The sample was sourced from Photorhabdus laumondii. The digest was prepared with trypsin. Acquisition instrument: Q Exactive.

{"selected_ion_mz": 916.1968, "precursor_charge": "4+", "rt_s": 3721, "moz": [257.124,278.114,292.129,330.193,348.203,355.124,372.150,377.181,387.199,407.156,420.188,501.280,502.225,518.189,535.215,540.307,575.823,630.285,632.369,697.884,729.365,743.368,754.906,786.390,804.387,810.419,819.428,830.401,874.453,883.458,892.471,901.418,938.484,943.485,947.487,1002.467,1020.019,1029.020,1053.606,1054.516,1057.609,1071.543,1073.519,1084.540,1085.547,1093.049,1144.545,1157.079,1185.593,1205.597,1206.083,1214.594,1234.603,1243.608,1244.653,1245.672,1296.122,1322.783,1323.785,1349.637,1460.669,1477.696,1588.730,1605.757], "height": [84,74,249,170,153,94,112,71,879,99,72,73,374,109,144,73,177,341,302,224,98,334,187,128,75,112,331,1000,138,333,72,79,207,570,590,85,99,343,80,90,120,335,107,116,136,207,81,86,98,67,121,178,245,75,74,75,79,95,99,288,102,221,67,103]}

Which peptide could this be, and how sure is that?
HPIPIAIAEHALMNEQQYQQDYQLSLQDPDR [secure]

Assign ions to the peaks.
257.124 is internal-QQ, 292.129 is internal-QY, 330.193 is b3-H2O, 348.203 is b3, 372.150 is internal-NEQ, 387.199 is y3, 407.156 is internal-QDY, 420.188 is internal-QQY, 502.225 is y4, 535.215 is internal-YQQD, 540.307 is b10++, 575.823 is b11++, 630.285 is y5, 632.369 is b12++, 697.884 is b13++, 743.368 is y6, 754.906 is b14++, 810.419 is b15-H2O++, 819.428 is b15++, 830.401 is y7, 874.453 is b16-H2O++, 883.458 is b16++, 938.484 is b17-H2O++, 943.485 is y8, 947.487 is b17++, 1020.019 is b18-H2O++, 1029.020 is b18++, 1054.516 is y9-NH3, 1071.543 is y9, 1084.540 is b19-NH3++, 1093.049 is b19++, 1157.079 is b20++, 1206.083 is b21-NH3++, 1214.594 is b21++, 1234.603 is y10, 1296.122 is b22++, 1349.637 is y11, 1460.669 is y24++, 1477.696 is y12, 1588.730 is y13-NH3, 1605.757 is y13

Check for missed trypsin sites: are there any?
No site was missed.

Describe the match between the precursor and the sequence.
Since the calculated m/z is 916.1981, the error works out to -1.4 ppm.